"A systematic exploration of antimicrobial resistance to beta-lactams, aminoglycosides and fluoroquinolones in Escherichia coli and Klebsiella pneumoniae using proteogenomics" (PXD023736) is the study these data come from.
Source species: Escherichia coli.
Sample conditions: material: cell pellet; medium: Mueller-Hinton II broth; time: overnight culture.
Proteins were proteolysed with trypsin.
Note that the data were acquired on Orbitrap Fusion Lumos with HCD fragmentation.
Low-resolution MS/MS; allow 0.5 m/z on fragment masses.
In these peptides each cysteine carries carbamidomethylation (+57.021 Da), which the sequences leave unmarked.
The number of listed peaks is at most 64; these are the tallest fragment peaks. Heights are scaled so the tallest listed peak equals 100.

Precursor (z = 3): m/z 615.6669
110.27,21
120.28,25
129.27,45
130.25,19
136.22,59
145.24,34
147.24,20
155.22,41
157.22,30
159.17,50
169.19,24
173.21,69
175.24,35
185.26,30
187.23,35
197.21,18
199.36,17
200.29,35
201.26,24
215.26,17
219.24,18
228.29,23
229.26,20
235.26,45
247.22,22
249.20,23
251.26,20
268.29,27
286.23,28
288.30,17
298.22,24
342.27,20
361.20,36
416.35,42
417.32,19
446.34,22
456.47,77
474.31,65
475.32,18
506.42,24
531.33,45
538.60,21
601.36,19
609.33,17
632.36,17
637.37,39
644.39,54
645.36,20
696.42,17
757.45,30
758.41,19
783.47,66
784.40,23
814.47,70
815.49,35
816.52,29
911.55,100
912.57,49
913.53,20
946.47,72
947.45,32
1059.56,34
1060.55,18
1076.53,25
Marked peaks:
y1 +R: 175.24
y2 +L: 288.30
y3 +Q: 416.35
y4 +D: 531.33
y5 +I: 644.39
y6 +L: 757.45
y7 +G: 814.47
y8 +P: 911.55
y8++: 456.47
b2 +M[Oxidation]V: 247.22
b3 +N: 361.20
b4 +I: 474.31
b5 +Y: 637.37
b11++: 601.36
y1-H2O: 157.22
a2: 219.24
a4: 446.34
a5: 609.33
Y immonium: 136.22
b4 13C: 475.32
y5 13C: 645.36
y7 13C: 815.49
y8 13C: 912.57
Best match: M[Oxidation]VNIYPVTPGLIDQLR
Match confidence: 99%
Runners-up: none close
Calculated monoisotopic mass: 1843.9866 Da
Error: -4.2 ppm
Order taken from the database: M1-V2, P6-T8